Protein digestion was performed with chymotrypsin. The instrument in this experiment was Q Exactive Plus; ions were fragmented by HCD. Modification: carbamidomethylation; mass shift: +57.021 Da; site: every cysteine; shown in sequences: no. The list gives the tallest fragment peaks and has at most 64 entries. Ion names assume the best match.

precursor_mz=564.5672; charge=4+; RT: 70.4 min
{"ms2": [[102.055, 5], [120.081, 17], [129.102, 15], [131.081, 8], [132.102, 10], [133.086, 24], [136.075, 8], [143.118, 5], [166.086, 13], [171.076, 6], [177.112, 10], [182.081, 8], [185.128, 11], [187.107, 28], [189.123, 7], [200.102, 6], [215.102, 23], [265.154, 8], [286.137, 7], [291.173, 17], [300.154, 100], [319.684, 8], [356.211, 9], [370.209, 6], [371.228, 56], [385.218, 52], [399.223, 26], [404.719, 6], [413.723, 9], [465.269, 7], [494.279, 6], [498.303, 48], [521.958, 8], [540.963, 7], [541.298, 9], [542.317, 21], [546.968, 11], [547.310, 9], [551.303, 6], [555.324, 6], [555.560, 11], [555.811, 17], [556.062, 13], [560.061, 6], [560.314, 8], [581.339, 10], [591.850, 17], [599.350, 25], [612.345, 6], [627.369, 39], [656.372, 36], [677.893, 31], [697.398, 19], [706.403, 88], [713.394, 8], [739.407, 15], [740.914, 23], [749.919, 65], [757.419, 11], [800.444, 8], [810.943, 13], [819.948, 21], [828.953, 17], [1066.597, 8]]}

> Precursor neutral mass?
Evaluating 4 × (m/z − 1.00728) gives 2254.240 Da.

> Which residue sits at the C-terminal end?
Leucine or isoleucine (L/I)

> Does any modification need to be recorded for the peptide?
No modifications to list.

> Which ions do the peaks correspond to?
y1 at 132.102; y9^2 at 542.317; y10^2 at 591.850; y11^2 at 627.369; y12^2 at 677.893; y13^2 at 706.403; y14^2 at 749.919; y15^2 at 800.444; y16^2 at 828.953; b3 at 385.218; b4 at 498.303; b5 at 599.350; b6 at 656.372; b7 at 757.419; y9-NH3 at 1066.597; y13-H2O^2 at 697.398; y14-H2O^2 at 740.914; y16-H2O^2 at 819.948; b5-H2O at 581.339; b5-H2O^2 at 291.173; b6-H2O^2 at 319.684; b7-H2O at 739.407; b7-H2O^2 at 370.209; b8-H2O^2 at 413.723; precursor-H2O^4 at 560.061; precursor-NH3^4 at 560.314; Imm-E at 102.055

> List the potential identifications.
RLDLTGTSGTAVPARREIQTL, probability 0.99

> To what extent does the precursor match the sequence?
Computed m/z 564.5671, giving +0.2 ppm error.